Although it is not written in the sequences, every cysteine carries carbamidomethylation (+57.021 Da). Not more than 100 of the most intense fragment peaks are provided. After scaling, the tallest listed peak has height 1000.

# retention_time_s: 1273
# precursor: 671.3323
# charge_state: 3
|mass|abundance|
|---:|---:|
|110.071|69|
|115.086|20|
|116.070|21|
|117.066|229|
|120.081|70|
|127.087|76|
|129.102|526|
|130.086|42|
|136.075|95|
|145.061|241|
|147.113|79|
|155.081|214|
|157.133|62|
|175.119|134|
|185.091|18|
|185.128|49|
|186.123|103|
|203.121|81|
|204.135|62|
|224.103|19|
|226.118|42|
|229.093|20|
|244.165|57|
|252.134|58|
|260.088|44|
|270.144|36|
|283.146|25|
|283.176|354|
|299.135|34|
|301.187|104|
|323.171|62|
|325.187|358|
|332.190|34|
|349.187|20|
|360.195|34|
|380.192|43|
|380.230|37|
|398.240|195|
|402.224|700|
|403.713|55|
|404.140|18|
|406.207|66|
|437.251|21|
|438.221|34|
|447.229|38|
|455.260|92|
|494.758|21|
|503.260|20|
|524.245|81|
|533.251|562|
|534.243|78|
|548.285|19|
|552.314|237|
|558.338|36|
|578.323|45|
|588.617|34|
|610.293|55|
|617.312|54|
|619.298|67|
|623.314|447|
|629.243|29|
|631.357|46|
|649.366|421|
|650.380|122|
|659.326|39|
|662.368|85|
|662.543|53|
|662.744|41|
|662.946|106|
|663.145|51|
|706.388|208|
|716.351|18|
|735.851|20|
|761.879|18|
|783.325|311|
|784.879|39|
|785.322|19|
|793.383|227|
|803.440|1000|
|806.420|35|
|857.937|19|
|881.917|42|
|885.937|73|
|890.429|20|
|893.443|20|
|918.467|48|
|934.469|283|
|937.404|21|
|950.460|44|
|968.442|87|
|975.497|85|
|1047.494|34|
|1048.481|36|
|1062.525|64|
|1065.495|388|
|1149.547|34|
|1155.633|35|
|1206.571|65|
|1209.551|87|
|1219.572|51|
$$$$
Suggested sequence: GSPGKPGPQGSSGDPGPPGPPGK
Estimated confidence: 0.99
Not ruled out: none found
Mods: none
Chemical formula: C86H134N26O30
Calculated mass: 2010.9759 Da
Error: -0.4 ppm
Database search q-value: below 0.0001
Protein match: Collectin-12 (COLEC12, Q5KU26)
Measured neutral mass: 2010.975 Da
Annotation: 117.066: a2 | 127.087: internal-PG-CO | 129.102: y1-H2O | 130.086: y1-NH3 | 145.061: b2 | 147.113: y1 | 155.081: internal-PG | 185.091: internal-SP | 186.123: y2-H2O | 204.135: y2 | 224.103: b3-H2O | 226.118: internal-PQ | 252.134: internal-PGP | 260.088: internal-SGD | 283.176: y3-H2O | 299.135: b4 | 301.187: y3 | 325.187: y7++ | 349.187: internal-PGPP | 380.192: internal-PGPQ | 380.230: y4-H2O | 398.240: y4 | 402.224: y9++ | 403.713: b9++ | 406.207: internal-PGPPG | 437.251: internal-PGKPG | 455.260: y5 | 503.260: internal-PGPPGP | 524.245: internal-PGPQGS | 552.314: y6 | 623.314: y21+++ | 649.366: y7 | 706.388: y8 | 716.351: y16++ | 735.851: y17-H2O++ | 793.383: y18++ | 803.440: y9 | 806.420: b9 | 885.937: y20++ | 918.467: y10 | 934.469: y21++ | 950.460: b11 | 975.497: y11 | 1062.525: y12 | 1149.547: y13 | 1206.571: y14 | 1209.551: b14

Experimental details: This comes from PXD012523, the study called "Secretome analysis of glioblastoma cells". The origin of the sample is Homo sapiens. Sample details: strain: LN308 glioblastoma cell line; material: conditioned medium (secretome); medium: serum-free DMEM; extract: ethanol-precipitated proteins, tryptic digest. The protease used was trypsin. Data were collected with HCD fragmentation on Q Exactive.